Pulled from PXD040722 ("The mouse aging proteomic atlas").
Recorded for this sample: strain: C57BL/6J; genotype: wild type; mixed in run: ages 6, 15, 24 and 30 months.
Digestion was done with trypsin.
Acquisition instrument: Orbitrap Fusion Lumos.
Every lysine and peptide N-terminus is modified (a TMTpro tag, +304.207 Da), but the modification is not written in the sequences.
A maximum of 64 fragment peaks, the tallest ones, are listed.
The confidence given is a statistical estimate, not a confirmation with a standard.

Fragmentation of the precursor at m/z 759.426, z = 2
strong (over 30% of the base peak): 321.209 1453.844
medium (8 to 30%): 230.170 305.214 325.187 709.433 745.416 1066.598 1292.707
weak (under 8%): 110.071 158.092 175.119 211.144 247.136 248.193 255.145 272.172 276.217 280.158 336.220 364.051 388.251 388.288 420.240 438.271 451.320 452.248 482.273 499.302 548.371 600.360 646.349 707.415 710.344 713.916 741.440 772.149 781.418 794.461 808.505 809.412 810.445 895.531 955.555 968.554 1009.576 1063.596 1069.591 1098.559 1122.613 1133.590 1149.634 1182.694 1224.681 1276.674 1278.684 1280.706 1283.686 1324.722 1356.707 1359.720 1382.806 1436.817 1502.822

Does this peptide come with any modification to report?
Yes, record oxidation on M1.

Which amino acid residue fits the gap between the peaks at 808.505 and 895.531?
The step is 87.026; serine (S) has residue mass 87.032 and matches it.

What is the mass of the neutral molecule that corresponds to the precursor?
The value is 1516.837 Da, the product of (m/z − 1.00728) and 2.

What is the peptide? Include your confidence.
M[+15.9949]GNSVPLNIPR [almost certain]

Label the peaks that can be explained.
158.092 → y1-NH3
175.119 → y1
255.145 → y2-NH3
272.172 → y2
305.214 → whole tag
452.248 → b1
482.273 → y4-NH3
499.302 → y4
646.349 → b4-CH4SO
709.433 → y6
710.344 → b4
745.416 → b5-CH4SO
781.418 → a5
808.505 → y7
809.412 → b5
895.531 → y8
955.555 → b7-CH4SO
1009.576 → y9
1066.598 → y10
1069.591 → b8-CH4SO
1133.590 → b8

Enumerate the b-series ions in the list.
b1, b4, b5 and b8.

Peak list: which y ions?
y1, y2, y4, y6, y7, y8, y9 and y10.

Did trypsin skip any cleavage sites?
Missed cleavages: none.